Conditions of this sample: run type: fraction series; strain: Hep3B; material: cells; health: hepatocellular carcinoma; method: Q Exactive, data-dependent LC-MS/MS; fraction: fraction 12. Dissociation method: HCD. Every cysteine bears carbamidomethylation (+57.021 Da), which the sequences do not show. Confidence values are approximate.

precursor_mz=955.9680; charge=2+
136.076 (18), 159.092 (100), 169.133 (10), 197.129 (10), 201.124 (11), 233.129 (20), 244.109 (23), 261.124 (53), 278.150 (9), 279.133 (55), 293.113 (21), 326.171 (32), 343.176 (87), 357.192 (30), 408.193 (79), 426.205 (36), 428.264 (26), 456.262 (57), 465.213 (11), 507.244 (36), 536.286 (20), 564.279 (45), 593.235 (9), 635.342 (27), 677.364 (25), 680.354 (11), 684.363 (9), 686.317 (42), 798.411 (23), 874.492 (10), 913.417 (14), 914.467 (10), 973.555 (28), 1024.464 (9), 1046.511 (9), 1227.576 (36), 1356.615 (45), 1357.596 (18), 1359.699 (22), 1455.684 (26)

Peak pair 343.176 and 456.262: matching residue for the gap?
The two peaks differ by 113.086; this matches leucine or isoleucine (L/I), residue mass 113.084.

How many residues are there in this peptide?
Length: 15 residues.

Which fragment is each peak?
immonium Y at 136.076, immonium W at 159.092, int PV-CO at 169.133, int PV at 197.129, int GW at 244.109, y2-H2O at 293.113, int PVE at 326.171, b3 at 343.176, int GWL at 357.192, a4 at 428.264, b4 at 456.262, y4 at 507.244, int WQDY at 593.235, y5 at 635.342, b6 at 684.363, y6 at 798.411, y7 at 913.417, y8-NH3 at 1024.464, y9 at 1227.576, y10 at 1356.615, y11 at 1455.684

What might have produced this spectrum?
VGWLVEWQDYKPVEY (0.99)

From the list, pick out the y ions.
y4, y5, y6, y7, y9, y10 and y11.

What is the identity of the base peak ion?
The annotation at m/z 159.092 is immonium W, which stands for the immonium ion of tryptophan.

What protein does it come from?
ADP-ribose pyrophosphatase, mitochondrial (NUDT9, Q9BW91), residues 85 to 99.